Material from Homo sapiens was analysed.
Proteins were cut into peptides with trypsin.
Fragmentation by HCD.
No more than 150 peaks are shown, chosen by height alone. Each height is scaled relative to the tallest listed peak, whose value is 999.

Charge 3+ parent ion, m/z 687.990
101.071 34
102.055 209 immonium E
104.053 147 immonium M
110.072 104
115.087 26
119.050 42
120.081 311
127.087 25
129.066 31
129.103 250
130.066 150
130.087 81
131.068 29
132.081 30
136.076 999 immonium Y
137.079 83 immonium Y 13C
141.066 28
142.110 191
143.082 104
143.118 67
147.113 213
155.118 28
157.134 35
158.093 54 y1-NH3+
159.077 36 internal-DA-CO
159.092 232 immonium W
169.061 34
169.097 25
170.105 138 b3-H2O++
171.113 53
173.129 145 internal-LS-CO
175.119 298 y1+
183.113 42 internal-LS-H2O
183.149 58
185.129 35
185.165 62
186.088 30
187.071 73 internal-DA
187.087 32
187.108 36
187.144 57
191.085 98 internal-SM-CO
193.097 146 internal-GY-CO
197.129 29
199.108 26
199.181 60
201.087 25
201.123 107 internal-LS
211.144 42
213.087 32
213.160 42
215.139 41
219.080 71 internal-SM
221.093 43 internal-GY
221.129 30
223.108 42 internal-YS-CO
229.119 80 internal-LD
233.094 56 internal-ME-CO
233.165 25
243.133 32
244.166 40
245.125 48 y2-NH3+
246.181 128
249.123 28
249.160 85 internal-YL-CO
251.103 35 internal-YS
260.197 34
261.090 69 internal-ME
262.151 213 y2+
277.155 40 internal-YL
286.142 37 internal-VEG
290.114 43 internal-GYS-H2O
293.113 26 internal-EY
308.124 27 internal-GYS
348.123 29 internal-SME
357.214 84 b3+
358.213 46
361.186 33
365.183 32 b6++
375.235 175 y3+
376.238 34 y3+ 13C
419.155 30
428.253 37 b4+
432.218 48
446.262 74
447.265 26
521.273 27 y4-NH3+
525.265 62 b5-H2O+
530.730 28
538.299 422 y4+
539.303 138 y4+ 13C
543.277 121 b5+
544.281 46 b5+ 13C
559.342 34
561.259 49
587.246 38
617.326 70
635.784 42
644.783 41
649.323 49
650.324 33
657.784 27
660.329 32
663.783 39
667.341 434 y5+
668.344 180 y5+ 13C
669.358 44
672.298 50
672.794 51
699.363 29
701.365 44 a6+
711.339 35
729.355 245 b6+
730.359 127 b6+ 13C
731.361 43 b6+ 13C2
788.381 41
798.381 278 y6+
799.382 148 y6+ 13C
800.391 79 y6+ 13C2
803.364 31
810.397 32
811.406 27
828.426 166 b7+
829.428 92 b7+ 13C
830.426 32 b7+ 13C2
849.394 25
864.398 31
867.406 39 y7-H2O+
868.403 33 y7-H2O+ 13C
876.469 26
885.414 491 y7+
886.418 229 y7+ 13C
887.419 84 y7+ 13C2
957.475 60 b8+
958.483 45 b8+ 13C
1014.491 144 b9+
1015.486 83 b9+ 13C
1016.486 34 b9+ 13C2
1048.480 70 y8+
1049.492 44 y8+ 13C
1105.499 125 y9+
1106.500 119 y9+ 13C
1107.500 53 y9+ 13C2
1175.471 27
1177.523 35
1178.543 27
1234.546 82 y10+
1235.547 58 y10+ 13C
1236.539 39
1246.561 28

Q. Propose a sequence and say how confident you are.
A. {"KLDADWVEGYSMEYLSR": 0.99}